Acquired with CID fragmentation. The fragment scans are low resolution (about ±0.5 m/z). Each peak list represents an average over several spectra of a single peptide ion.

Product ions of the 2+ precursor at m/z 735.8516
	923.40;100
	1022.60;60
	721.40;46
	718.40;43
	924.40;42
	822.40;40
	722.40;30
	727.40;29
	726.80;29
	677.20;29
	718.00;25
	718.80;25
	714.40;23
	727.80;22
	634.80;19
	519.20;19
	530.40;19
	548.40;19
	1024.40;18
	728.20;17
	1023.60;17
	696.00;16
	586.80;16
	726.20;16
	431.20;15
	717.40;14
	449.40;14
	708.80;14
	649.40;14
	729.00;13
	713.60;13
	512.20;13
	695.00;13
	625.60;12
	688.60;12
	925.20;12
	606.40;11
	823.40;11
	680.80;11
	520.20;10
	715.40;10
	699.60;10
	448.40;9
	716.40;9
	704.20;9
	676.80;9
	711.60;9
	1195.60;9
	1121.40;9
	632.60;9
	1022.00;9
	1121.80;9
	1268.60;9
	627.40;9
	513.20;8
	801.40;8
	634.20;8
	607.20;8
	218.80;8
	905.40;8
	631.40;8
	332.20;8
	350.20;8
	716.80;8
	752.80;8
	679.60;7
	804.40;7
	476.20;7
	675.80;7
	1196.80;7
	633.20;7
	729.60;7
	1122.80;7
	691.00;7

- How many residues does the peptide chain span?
  Length: 13 residues.

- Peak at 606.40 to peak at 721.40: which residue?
  The spacing comes out at 115.00. That corresponds to aspartate (D), residue mass 115.03.

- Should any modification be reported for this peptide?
  Modifications to report: none.

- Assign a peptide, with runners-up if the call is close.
  TTFVVTTDSNEEK (prob. 0.99)

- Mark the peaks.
  y4 519.20 | y5 606.40 | y6 721.40 | y7 822.40 | y8 923.40 | y9 1022.60 | y11 1268.60 | b3 350.20 | b4 449.40 | b5 548.40 | b6 649.40 | b11 1195.60 | y7-H2O 804.40 | y8-H2O 905.40 | b3-H2O 332.20 | b4-H2O 431.20 | b5-H2O 530.40 | b6-H2O 631.40 | parent-H2O(2+) 726.80 | y7 isotope 823.40 | y8 isotope 924.40 | y9 isotope 1023.60